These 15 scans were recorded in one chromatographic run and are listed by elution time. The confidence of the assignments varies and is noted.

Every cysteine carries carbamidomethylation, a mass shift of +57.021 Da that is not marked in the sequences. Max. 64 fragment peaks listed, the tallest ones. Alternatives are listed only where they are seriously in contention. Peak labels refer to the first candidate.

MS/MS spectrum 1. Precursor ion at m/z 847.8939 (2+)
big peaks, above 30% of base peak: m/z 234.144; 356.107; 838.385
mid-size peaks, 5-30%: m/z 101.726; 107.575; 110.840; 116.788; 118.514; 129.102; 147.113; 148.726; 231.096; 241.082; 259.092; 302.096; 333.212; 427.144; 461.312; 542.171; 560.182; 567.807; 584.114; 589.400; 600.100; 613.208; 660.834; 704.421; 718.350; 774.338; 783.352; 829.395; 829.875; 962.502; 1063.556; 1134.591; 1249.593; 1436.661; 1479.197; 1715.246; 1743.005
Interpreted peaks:
147.113 → y1
234.144 → y2
333.212 → y3
461.312 → y4
589.400 → y5
704.421 → y6
962.502 → y8
1063.556 → y9
1134.591 → y10
567.807 → y10++
660.834 → y12++
718.350 → y13++
259.092 → b2
560.182 → b5
774.338 → b14++
129.102 → y1-H2O
241.082 → b2-H2O
356.107 → b3-H2O
427.144 → b4-H2O
542.171 → b5-H2O
613.208 → b6-H2O
231.096 → a2
838.385 → prec-H2O++
302.096 → internal DAD
Peptide call: EEDADATEEDKKVSK isolated at M+1 - secure
Modified residues: none | Order taken from the database: A4-D5

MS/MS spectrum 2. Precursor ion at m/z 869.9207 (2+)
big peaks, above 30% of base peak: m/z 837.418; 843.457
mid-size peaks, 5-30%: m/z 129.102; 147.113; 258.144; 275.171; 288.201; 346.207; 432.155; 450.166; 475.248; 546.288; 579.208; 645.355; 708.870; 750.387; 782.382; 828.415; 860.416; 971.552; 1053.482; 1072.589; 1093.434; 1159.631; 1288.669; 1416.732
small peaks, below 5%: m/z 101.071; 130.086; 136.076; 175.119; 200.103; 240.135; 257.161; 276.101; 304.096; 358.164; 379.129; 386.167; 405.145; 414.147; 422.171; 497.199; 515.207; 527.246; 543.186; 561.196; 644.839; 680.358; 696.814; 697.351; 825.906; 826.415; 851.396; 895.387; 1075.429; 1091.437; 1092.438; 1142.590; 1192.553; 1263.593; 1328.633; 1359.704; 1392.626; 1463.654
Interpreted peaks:
147.113 → y1
275.171 → y2
346.207 → y3
475.248 → y4
546.288 → y5
645.355 → y6
843.457 → y8
971.552 → y9
1072.589 → y10
1159.631 → y11
1288.669 → y12
644.839 → y12++
1359.704 → y13
680.358 → y13++
1416.732 → y14
708.870 → y14++
782.382 → y15++
825.906 → y16++
379.129 → b4
450.166 → b5
579.208 → b6
895.387 → b9
1192.553 → b12
1263.593 → b13
1392.626 → b14
696.814 → b14++
1463.654 → b15
129.102 → y1-H2O
130.086 → y1-NH3
257.161 → y2-H2O
258.144 → y2-NH3
1142.590 → y11-NH3
750.387 → y15-CH4SO++
304.096 → b3-H2O
386.167 → b5-CH4SO
432.155 → b5-H2O
515.207 → b6-CH4SO
561.196 → b6-H2O
1328.633 → b14-CH4SO
422.171 → a5
837.418 → prec-CH4SO++
860.416 → prec-H2O++
200.103 → internal AQ
276.101 → internal M(+15.99)GA
405.145 → internal M(+15.99)GAE
101.071 → imm(Q)
826.415 → y16++ M+1
Peptide call: SSM(+15.99)GAESTKPTVAEAQK isolated at M+1 - secure
Modified residues: oxidation on M3 | Order taken from the database: P10-T11

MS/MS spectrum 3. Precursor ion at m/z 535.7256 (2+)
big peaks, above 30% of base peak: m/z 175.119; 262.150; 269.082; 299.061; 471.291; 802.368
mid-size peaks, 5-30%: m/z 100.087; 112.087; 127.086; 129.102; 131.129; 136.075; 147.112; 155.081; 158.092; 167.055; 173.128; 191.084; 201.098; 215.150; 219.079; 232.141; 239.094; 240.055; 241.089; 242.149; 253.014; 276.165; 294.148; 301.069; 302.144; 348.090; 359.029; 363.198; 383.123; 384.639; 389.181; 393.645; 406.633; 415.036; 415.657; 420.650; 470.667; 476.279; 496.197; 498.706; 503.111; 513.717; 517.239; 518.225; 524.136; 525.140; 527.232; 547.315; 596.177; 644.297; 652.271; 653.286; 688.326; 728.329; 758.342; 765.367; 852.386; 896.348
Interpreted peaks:
175.119 → y1
276.165 → y2
363.198 → y3
476.279 → y4
547.315 → y5
242.149 → b2
524.136 → b4
896.348 → b8
158.092 → y1-NH3
406.633 → y7-NH3++
470.667 → y8-NH3++
112.087 → imm(R-NH3)
Peptide call: LQNDALSTR + an iron(III) ion in place of three protons (+52.911 Da) (site open) - uncertain

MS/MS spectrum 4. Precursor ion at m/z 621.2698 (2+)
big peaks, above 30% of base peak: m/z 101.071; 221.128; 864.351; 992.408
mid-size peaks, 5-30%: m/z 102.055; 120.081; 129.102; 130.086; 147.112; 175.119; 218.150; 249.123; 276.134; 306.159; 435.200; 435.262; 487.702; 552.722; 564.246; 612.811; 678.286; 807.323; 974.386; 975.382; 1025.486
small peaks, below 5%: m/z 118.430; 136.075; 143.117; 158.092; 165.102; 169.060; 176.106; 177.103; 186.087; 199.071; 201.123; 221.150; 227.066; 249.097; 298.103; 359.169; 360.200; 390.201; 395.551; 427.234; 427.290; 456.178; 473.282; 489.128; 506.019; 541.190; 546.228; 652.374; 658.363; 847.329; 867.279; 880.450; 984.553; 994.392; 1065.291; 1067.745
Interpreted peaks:
175.119 → y1
306.159 → y2
435.200 → y3
564.246 → y4
678.286 → y5
807.323 → y6
864.351 → y7
992.408 → y8
249.123 → b2
158.092 → y1-NH3
847.329 → y7-NH3
975.382 → y8-NH3
487.702 → y8-H2O++
359.169 → b3-H2O
221.128 → a2
186.087 → internal QG
276.134 → internal FQ
101.071 → imm(Q)
102.055 → imm(E)
120.081 → imm(F)
Peptide call: TFQGENEEMR isolated at M+1 - secure
Modified residues: none | Order taken from the database: T1-F2

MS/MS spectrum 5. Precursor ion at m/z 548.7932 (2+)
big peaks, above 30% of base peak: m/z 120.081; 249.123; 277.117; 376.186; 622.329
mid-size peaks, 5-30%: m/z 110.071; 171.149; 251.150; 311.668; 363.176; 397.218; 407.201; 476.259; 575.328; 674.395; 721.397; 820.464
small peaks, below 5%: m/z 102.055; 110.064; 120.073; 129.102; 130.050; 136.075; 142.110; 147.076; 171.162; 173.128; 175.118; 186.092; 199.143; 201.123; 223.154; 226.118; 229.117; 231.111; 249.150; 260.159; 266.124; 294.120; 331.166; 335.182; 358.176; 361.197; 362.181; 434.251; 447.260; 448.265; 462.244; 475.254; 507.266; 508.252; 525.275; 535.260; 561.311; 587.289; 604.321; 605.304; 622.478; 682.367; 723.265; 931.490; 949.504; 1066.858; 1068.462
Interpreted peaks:
147.076 → y1
260.159 → y2
397.218 → y3
525.275 → y4
622.329 → y5
311.668 → y5++
721.397 → y6
820.464 → y7
949.504 → y8
277.117 → b2
376.186 → b3
475.254 → b4
130.050 → y1-NH3
507.266 → y4-H2O
508.252 → y4-NH3
605.304 → y5-NH3
931.490 → y8-H2O
358.176 → b3-H2O
249.123 → a2
447.260 → a4
171.149 → internal VV-CO
199.143 → internal VV
201.123 → internal EV-CO
223.154 → internal HI-CO
226.118 → internal PQ
229.117 → internal EV
251.150 → internal HI
266.124 → internal QH
363.176 → internal PQH
462.244 → internal VPQH
476.259 → internal PQHI
102.055 → imm(E)
110.071 → imm(H)
120.081 → imm(F)
Peptide call: FEVVPQHIQ - secure
Modified residues: none | Peptide ends: one end was not made by the enzyme | Order taken from the database: none

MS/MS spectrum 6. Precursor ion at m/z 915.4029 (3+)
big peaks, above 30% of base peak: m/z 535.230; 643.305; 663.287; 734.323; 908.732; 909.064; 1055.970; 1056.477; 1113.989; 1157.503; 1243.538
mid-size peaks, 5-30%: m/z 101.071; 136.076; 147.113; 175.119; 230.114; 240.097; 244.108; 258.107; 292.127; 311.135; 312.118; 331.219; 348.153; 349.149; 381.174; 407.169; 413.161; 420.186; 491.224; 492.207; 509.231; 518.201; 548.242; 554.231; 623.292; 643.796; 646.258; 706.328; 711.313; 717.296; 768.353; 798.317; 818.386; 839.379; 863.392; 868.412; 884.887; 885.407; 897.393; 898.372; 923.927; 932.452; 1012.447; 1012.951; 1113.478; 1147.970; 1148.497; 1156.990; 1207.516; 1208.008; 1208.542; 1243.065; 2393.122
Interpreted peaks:
175.119 → y1
331.219 → y2
768.353 → y12++
868.412 → y14++
932.452 → y15++
1012.447 → y16++
1055.970 → y17++
1113.478 → y18++
1156.990 → y19++
1207.516 → y20++
1243.065 → y21++
258.107 → b2
923.927 → y15-NH3++
1148.497 → y19-NH3++
240.097 → b2-H2O
311.135 → b3-H2O
312.118 → b3-NH3
413.161 → b4-NH3
101.071 → a1
230.114 → a2
908.732 → prec-H2O+++
909.064 → prec-NH3+++
348.153 → internal FEA
1012.951 → y16++ M+1
1056.477 → y17++ M+1
1113.989 → y18++ M+1
1208.008 → y20++ M+1
Peptide call: QEATSDSCQTVNEEEIFEAQDRR isolated at M+2 - probable
Modified residues: only the fixed ones | Order taken from the database: Q1-E2, T10-V11, N12-D21

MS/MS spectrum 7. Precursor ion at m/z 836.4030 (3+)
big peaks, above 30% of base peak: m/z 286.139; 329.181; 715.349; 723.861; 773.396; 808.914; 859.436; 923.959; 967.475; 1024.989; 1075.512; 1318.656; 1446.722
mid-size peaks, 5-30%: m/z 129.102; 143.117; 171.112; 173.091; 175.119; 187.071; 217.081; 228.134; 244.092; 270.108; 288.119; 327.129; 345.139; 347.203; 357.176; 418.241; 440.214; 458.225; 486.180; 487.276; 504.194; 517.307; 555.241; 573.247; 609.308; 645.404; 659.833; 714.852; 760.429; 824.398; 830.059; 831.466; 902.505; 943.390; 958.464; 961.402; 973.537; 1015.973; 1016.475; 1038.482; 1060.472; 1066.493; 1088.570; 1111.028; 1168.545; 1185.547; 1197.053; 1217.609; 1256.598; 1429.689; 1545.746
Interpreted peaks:
175.119 → y1
347.203 → y3
418.241 → y4
517.307 → y5
645.404 → y6
760.429 → y7
831.466 → y8
902.505 → y9
973.537 → y10
487.276 → y10++
1088.570 → y11
1217.609 → y12
609.308 → y12++
1318.656 → y13
659.833 → y13++
1446.722 → y14
723.861 → y14++
773.396 → y15++
808.914 → y16++
859.436 → y17++
923.959 → y18++
967.475 → y19++
1024.989 → y20++
1075.512 → y21++
1111.028 → y22++
1168.545 → y23++
1197.053 → y24++
171.112 → b2
286.139 → b3
357.176 → b4
458.225 → b5
573.247 → b6
961.402 → b10
1060.472 → b11
1429.689 → y14-NH3
714.852 → y14-H2O++
715.349 → y14-NH3++
958.464 → y19-H2O++
1016.475 → y20-NH3++
440.214 → b5-H2O
555.241 → b6-H2O
943.390 → b10-H2O
143.117 → a2
329.181 → a4
830.059 → prec-H2O+++
173.091 → internal AT
187.071 → internal DA
217.081 → internal TD
228.134 → internal VQ
244.092 → internal GDA
270.108 → internal DAT-H2O
288.119 → internal DAT
345.139 → internal GDAT
Peptide call: LGDATDSETAVQTEDAAADKVAATR isolated at M+1 - secure
Modified residues: none | Order taken from the database: A23-T24

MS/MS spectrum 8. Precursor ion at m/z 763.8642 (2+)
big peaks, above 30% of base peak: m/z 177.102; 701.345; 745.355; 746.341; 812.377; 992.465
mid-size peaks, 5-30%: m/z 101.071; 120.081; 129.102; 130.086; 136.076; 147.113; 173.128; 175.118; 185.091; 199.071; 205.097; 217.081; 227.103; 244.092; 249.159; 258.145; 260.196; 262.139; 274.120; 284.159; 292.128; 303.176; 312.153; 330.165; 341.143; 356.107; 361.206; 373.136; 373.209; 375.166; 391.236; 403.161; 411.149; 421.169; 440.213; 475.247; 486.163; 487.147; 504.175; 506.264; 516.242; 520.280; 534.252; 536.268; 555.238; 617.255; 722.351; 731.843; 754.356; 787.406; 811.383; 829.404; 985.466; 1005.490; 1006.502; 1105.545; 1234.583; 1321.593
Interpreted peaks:
147.113 → y1
262.139 → y2
361.206 → y3
475.247 → y4
701.345 → y6
829.404 → y7
992.465 → y8
1105.545 → y9
1234.583 → y10
205.097 → b2
292.128 → b3
421.169 → b4
534.252 → b5
129.102 → y1-H2O
130.086 → y1-NH3
811.383 → y7-H2O
812.377 → y7-NH3
274.120 → b3-H2O
403.161 → b4-H2O
516.242 → b5-H2O
177.102 → a2
754.356 → prec-H2O++
199.071 → internal SE-H2O
217.081 → internal SE
227.103 → internal PE
244.092 → internal EN
312.153 → internal SEL-H2O
330.165 → internal SEL
341.143 → internal PEN
440.213 → internal PENV
555.238 → internal PENVD
101.071 → imm(Q)
120.081 → imm(F)
136.076 → imm(Y)
Peptide call: GFSELYQPENVDK isolated at M+1 - secure
Modified residues: none | Order taken from the database: G1-F2, P8-E9

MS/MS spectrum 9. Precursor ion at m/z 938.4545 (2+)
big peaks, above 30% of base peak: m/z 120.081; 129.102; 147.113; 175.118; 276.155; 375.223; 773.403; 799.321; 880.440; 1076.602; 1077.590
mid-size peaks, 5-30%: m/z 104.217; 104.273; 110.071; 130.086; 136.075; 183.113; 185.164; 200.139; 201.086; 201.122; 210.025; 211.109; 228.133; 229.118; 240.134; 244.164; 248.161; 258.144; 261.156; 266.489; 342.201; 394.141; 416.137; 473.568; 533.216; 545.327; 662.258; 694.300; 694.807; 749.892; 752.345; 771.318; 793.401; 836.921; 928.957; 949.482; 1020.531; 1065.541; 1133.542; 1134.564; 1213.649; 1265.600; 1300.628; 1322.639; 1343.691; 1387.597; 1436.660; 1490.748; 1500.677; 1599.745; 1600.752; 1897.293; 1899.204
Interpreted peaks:
147.113 → y1
276.155 → y2
375.223 → y3
545.327 → y5
1076.602 → y10
1213.649 → y11
749.892 → y14++
793.401 → y15++
836.921 → y16++
880.440 → y17++
533.216 → b6
662.258 → b7
799.321 → b8
1387.597 → b14
694.300 → b14++
1500.677 → b15
1599.745 → b16
129.102 → y1-H2O
130.086 → y1-NH3
258.144 → y2-H2O
416.137 → b5-H2O
771.318 → a8
928.957 → prec-H2O++
201.122 → internal VE-CO
229.118 → internal VE
342.201 → internal LVE
110.071 → imm(H)
136.075 → imm(Y)
694.807 → b14++ M+1
1600.752 → b16 M+1
Peptide call: DSSSGVEHPGTYLGLVEK isolated at M+1 - probable
Modified residues: none | Order taken from the database: G5-V6, P9-L13

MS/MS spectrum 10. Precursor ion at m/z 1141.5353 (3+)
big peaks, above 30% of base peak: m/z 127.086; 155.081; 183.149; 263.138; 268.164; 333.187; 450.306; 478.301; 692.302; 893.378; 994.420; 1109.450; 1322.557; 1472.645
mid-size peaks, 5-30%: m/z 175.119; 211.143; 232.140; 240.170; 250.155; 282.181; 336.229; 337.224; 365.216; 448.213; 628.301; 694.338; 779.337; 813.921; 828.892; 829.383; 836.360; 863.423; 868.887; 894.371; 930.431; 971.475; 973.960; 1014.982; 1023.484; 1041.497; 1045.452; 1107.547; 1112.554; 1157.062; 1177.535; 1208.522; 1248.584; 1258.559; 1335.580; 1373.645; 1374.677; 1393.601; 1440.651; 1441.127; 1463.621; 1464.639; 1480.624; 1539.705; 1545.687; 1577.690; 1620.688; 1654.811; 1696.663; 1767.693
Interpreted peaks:
175.119 → y1
232.140 → y2
333.187 → y3
448.213 → y4
692.302 → y6
779.337 → y7
836.360 → y8
893.378 → y9
994.420 → y10
1109.450 → y11
1208.522 → y12
1322.557 → y13
1393.601 → y14
1480.624 → y15
1472.645 → y30++
1577.690 → y32++
155.081 → b2
268.164 → b3
365.216 → b4
478.301 → b5
1112.554 → b11
1373.645 → b14
1654.811 → b17
971.475 → b20++
1014.982 → b21++
1107.547 → b23++
1157.062 → b24++
628.301 → y6-CH4SO
829.383 → y9-CH4SO
930.431 → y10-CH4SO
1045.452 → y11-CH4SO
1258.559 → y13-CH4SO
1463.621 → y15-NH3
1440.651 → y30-CH4SO++
250.155 → b3-H2O
1041.497 → b22-H2O++
127.086 → a2
240.170 → a3
337.224 → a4
450.306 → a5
183.149 → internal PL-CO
211.143 → internal PL
282.181 → internal PAL
Peptide call: GPLPIPDGDLHSSSPALASESANVDTGGSPM(+15.99)DTGR isolated at M+1 - probable
Modified residues: oxidation on M31 | Order taken from the database: G1-P2, P6-H11, P15-L17, A18-E20, P30-M31

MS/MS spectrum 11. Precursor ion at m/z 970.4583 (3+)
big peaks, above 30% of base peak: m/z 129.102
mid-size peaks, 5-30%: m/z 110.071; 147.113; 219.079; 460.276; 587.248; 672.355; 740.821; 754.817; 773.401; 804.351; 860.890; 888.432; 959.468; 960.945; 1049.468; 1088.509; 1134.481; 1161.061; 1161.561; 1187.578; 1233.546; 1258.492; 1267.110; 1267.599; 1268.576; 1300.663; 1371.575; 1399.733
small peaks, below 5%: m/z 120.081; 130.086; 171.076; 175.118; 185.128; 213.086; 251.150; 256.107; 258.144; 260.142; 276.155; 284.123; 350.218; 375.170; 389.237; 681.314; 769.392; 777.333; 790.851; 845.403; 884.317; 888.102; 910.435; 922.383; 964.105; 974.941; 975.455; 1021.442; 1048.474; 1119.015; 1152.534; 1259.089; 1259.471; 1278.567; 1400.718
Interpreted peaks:
147.113 → y1
276.155 → y2
389.237 → y3
460.276 → y4
672.355 → y6
773.401 → y7
888.432 → y8
959.468 → y9
1088.509 → y10
1187.578 → y11
1300.663 → y12
1399.733 → y13
1161.061 → y21++
1267.110 → y23++
375.170 → b3
587.248 → b5
1258.492 → b11
1371.575 → b12
754.817 → b13++
804.351 → b14++
860.890 → b15++
910.435 → b16++
974.941 → b17++
129.102 → y1-H2O
130.086 → y1-NH3
258.144 → y2-H2O
1152.534 → y21-NH3++
219.079 → a2
964.105 → prec-NH3+++
185.128 → internal AL
213.086 → internal PD
251.150 → internal LH
260.142 → internal MK
284.123 → internal PDA
350.218 → internal LHV
110.071 → imm(H)
1161.561 → y21++ M+1
Peptide call: DMKPDPSENEDLHVLVEADTPDALEK isolated at M+2 - secure
Modified residues: none | Order taken from the database: D1-K3, P4-D5, P6-D11, P21-D22

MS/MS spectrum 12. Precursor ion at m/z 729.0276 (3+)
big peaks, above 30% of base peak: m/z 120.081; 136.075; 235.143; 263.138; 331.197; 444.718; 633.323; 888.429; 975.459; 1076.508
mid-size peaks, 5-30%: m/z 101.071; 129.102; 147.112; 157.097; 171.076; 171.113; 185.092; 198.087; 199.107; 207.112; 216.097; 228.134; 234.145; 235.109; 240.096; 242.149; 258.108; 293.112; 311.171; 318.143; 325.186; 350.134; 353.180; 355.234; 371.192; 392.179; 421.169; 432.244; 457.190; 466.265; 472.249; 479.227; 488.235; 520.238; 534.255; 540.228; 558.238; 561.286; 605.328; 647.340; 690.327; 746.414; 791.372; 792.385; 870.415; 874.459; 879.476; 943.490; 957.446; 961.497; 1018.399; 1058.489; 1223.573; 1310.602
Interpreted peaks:
147.112 → y1
234.145 → y2
331.197 → y3
432.244 → y4
561.286 → y5
690.327 → y6
791.372 → y7
888.429 → y8
444.718 → y8++
975.459 → y9
488.235 → y9++
1076.508 → y10
1223.573 → y11
1310.602 → y12
263.138 → b2
392.179 → b3
520.238 → b4
633.323 → b5
874.459 → b7
961.497 → b8
129.102 → y1-H2O
157.097 → y3-H2O++
870.415 → y8-H2O
957.446 → y9-H2O
479.227 → y9-H2O++
1058.489 → y10-H2O
943.490 → b8-H2O
235.143 → a2
605.328 → a5
171.113 → internal PT-CO
185.092 → internal SP
198.087 → internal QS-H2O
199.107 → internal PT
207.112 → internal SF-CO
216.097 → internal QS
235.109 → internal SF
240.096 → internal EQ-H2O
242.149 → internal QI
258.108 → internal EQ
293.112 → internal YE
353.180 → internal EQI-H2O
355.234 → internal QIL
371.192 → internal EQI
421.169 → internal YEQ
457.190 → internal PTEE
534.255 → internal YEQI
558.238 → internal PTEET
101.071 → imm(Q)
120.081 → imm(F)
136.075 → imm(Y)
Peptide call: VYEQILQSFTSPTEETPSK isolated at M+1 - secure
Modified residues: none | Order taken from the database: V1-Y2, L6-Q7

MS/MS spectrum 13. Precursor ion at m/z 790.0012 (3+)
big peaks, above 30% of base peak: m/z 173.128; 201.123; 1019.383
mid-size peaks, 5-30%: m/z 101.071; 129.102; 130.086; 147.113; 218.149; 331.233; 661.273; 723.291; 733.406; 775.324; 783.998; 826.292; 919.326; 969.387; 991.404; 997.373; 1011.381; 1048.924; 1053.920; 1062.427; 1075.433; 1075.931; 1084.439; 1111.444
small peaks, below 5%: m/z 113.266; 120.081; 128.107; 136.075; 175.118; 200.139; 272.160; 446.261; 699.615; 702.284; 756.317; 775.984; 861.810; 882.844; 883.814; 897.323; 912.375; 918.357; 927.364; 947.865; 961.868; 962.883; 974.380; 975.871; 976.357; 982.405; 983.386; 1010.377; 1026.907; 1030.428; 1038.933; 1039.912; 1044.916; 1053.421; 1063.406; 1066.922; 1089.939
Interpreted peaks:
147.113 → y1
218.149 → y2
331.233 → y3
446.261 → y4
702.284 → y12++
912.375 → y15++
991.404 → y17++
1048.924 → y18++
699.615 → y18+++
1084.439 → y19++
723.291 → y19+++
756.317 → y20+++
201.123 → b2
272.160 → b3
129.102 → y1-H2O
130.086 → y1-NH3
200.139 → y2-H2O
982.405 → y17-H2O++
1039.912 → y18-H2O++
1075.433 → y19-H2O++
1075.931 → y19-NH3++
173.128 → a2
783.998 → prec-H2O+++
120.081 → imm(F)
Peptide call: TVADGTCLFPNNFTGCEDLAK with a calcium ion in place of two protons (+37.947 Da); the site is not settled - probable

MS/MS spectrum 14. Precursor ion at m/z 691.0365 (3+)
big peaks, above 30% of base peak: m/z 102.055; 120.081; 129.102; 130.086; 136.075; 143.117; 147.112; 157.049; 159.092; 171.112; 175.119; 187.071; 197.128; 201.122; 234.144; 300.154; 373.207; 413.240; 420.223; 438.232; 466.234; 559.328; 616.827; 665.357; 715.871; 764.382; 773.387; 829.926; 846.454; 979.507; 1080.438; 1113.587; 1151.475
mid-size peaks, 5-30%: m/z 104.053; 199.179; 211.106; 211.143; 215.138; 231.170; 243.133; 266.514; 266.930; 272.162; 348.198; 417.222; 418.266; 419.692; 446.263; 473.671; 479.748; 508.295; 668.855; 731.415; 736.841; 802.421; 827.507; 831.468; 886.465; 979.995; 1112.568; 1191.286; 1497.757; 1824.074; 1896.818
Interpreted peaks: none made
Peptide call: no reliable match

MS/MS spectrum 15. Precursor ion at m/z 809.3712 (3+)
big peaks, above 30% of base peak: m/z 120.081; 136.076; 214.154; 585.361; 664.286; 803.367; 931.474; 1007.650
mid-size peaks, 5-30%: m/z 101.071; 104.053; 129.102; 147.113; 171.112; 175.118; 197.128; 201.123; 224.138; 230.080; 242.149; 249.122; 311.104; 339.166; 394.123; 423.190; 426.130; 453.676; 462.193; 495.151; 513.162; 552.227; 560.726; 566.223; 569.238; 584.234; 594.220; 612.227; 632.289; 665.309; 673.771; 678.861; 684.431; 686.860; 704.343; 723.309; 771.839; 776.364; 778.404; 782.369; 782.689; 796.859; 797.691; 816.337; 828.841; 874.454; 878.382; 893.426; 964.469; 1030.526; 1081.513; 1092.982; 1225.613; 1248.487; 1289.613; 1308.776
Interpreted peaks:
147.113 → y1
423.190 → y3
552.227 → y4
665.309 → y5
778.404 → y6
893.426 → y7
964.469 → y8
1289.613 → y11
828.841 → y14++
878.382 → y15++
1092.982 → y19++
242.149 → b2
129.102 → y1-H2O
224.138 → b2-H2O
339.166 → b3-NH3
101.071 → a1
214.154 → a2
803.367 → prec-H2O+++
104.053 → imm(M)
Peptide call: QLNSDLVDVDPEVADIIEM(+15.99)EK plus a calcium ion in place of two protons (+37.947 Da), site not determined - probable

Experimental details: Source organism: Marchantia polymorpha. Sample conditions: run type: fraction series; material: thallus with rhizoids; pooled conditions: Tak-1, Tak-2, Mpfer-1, Mpmri-1; extract: strong cation exchange fractionation; fraction: SCX fraction 5. The digesting enzyme was trypsin. Tandem mass spectra were obtained on Q Exactive Plus by means of HCD fragmentation.